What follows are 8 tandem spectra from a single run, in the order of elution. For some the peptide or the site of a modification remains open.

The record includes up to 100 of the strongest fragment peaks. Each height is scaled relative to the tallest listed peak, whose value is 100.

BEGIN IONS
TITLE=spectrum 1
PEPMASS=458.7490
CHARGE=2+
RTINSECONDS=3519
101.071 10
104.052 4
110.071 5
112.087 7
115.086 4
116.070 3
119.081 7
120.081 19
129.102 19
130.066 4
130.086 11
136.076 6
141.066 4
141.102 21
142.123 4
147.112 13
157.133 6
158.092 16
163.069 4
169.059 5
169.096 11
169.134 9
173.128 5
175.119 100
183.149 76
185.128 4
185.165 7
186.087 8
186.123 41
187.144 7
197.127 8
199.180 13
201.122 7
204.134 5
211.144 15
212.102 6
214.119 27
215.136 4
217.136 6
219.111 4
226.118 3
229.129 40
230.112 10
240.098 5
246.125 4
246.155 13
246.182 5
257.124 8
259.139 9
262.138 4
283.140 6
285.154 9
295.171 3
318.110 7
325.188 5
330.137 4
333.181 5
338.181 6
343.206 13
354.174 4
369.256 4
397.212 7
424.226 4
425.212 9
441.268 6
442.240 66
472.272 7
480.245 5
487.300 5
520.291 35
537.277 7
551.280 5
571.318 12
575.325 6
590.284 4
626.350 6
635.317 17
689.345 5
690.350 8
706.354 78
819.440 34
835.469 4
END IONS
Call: unidentified

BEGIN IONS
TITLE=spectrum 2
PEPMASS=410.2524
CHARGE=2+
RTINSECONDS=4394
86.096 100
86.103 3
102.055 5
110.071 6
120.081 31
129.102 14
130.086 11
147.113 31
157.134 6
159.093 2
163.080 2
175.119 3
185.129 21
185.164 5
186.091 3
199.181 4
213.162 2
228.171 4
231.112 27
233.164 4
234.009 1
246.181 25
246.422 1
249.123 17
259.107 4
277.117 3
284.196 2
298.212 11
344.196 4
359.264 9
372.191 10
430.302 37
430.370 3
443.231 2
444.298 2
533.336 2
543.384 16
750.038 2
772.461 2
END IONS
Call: EFIALVK
Posterior probability: 0.85
Precursor error: +0.1 ppm
Order taken from the database: E1-F2
Peak assignments:
86.10 immonium L/I
430.30 y4
147.11 y1
120.08 immonium F
246.18 y2
185.13 int(IA)
249.12 a2
543.38 y5
129.10 y1-H2O
298.21 int(IAL)
130.09 y1-NH3
372.19 b3-H2O
359.26 y3
157.13 int(IA-CO)
102.06 a1
259.11 b2-H2O
228.17 y2-H2O
277.12 b2
284.20 int(ALV)
443.23 b4-H2O

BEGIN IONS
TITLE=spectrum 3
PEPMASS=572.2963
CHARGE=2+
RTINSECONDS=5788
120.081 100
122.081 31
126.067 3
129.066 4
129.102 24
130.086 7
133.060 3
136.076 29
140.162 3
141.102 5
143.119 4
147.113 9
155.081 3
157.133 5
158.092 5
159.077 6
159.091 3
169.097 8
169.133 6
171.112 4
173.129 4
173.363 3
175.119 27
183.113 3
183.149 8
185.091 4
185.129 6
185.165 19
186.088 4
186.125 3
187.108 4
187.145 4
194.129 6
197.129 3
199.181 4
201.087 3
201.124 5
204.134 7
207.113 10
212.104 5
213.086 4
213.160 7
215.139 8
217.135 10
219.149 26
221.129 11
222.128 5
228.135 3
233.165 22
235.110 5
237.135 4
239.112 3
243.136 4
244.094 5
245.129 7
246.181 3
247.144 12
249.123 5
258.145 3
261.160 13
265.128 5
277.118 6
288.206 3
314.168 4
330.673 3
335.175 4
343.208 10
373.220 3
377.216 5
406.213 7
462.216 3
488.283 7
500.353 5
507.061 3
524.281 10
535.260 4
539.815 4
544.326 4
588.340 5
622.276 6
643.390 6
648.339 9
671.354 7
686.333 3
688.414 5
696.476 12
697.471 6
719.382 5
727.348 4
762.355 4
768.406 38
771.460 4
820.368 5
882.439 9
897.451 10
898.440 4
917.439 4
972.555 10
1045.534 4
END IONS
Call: VFEPFFTTR
Posterior probability: 0.90
Precursor error: +1.7 ppm
Order taken from the database: V1-F2
Peak assignments:
120.08 immonium F
768.41 y6
175.12 y1
219.15 a2
247.14 b2
897.45 y7
524.28 y4
671.35 y5
158.09 y1-NH3
377.22 y3

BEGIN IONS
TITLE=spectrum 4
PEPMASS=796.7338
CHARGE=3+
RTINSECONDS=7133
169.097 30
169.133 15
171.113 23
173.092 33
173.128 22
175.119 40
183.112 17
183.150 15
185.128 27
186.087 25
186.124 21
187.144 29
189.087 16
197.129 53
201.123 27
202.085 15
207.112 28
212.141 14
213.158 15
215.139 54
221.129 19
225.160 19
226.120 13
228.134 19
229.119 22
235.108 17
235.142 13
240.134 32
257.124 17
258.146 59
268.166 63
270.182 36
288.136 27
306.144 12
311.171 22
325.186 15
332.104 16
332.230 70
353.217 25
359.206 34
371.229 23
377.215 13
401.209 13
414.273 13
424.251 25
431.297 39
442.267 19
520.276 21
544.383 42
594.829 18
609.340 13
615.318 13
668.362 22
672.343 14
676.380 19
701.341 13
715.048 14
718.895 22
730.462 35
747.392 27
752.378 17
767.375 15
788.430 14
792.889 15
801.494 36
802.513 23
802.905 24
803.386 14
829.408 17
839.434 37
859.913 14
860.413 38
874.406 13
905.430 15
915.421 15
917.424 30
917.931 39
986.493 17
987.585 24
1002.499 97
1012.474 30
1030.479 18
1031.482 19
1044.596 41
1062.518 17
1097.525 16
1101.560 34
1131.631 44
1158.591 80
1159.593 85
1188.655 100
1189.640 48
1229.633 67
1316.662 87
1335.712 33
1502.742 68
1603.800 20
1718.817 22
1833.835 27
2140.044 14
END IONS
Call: unidentified

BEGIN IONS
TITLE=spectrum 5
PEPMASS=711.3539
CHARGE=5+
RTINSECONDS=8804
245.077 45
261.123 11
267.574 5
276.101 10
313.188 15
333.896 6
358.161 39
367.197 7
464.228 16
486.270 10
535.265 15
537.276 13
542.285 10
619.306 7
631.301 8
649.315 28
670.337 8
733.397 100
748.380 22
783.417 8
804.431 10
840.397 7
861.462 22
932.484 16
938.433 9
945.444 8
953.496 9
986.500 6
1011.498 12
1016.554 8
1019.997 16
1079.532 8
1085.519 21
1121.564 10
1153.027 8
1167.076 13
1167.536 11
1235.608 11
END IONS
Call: ALVQLMVDTHTLEHGYTEMYVPYIVNAASMR
Posterior probability: 0.90
Precursor error: +2.2 ppm
Order taken from the database: A1-E18, Y20-Y23, A28-R31
Peak assignments:
649.32 y6
861.46 y8
748.38 y7
1085.52 b19^2+
464.23 y4
1020.00 b18^2+
535.27 y5
945.44 y16-H2O^2+
631.30 y6-H2O
Likely interfering peptide: DELIAQLLGVM[Oxidation]QAPVSGFAR, 3+, precursor 711.05. Ions: b2 245.08, b3 358.16, y5 537.28, b5 542.29, b6 670.34, y7 733.40, y8 804.43, y10 1079.53

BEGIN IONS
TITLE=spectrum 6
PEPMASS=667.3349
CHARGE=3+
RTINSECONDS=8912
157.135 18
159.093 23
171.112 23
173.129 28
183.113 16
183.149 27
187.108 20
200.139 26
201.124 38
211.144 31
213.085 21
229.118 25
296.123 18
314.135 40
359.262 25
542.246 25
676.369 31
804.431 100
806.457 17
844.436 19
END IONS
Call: IDPDTPIEDTVGAMADLVK
Posterior probability: 0.90
Precursor error: +0.4 ppm
Order taken from the database: I1-D2, P3-T5, P6-V11, G12-A13, M14-D16, L17-K19
Peak assignments:
804.43 y8
314.14 int(PDT)
201.12 a2
211.14 int(PI)
676.37 y6
183.15 int(PI-CO)
542.25 b5
229.12 b2
359.26 y3
213.09 int(DP)
296.12 int(PDT-H2O)

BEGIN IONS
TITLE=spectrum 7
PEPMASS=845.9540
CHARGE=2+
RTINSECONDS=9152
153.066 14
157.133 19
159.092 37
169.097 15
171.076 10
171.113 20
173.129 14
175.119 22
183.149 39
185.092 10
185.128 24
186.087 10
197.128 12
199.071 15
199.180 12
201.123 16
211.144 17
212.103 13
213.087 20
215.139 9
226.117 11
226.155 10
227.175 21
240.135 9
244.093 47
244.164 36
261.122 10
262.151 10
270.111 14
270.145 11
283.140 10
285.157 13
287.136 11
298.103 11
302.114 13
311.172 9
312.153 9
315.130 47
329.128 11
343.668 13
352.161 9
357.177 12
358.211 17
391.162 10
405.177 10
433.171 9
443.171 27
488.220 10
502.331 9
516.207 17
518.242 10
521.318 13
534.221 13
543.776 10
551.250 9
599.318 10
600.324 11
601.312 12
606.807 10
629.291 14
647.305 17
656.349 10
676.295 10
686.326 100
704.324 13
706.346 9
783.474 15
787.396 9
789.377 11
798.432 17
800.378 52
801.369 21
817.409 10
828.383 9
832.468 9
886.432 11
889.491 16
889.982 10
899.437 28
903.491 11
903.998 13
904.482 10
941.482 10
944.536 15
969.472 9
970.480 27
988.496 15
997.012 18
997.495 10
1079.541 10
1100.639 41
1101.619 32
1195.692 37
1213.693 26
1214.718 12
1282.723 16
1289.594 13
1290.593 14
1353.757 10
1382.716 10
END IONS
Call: DQAYLGVLVDDLITR
Posterior probability: 0.65
Peak assignments:
315.13 b3
244.09 b2
1100.64 y10
1195.69 y11-H2O
1213.69 y11
175.12 y1
944.54 y8
287.14 a3
298.10 b3-NH3
600.32 y5-NH3
502.33 y4
Likely interfering peptide: AAPDGYTIGISTVSTMAVNPAC[Carbamidomethyl]NPK, 3+, precursor 845.75. Ions: b3 240.14, y2 244.16, y3 358.21, y4 518.24, b7 676.30, y6 686.33, b8 789.38, y8 899.44, y9 970.48, y12 1289.59

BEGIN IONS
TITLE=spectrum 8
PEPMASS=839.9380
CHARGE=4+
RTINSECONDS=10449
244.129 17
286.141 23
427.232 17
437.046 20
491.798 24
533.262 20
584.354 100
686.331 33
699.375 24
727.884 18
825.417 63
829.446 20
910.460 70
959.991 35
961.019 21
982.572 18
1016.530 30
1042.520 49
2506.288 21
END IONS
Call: SQKDFASGLMFILVGLGFSFVARGYSMGTAAK
Posterior probability: 0.60
Peak assignments:
910.46 y18^2+
825.42 y16^2+
959.99 y19^2+
1016.53 y20^2+
533.26 b10^2+
244.13 int(TAA)

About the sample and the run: Biological source: Cupriavidus metallidurans CH34. Recorded for this sample: medium: Tris-buffered mineral salt medium with sodium gluconate. Protease used: trypsin. Peptides were fragmented with HCD and the spectra were recorded on Orbitrap Exploris 480.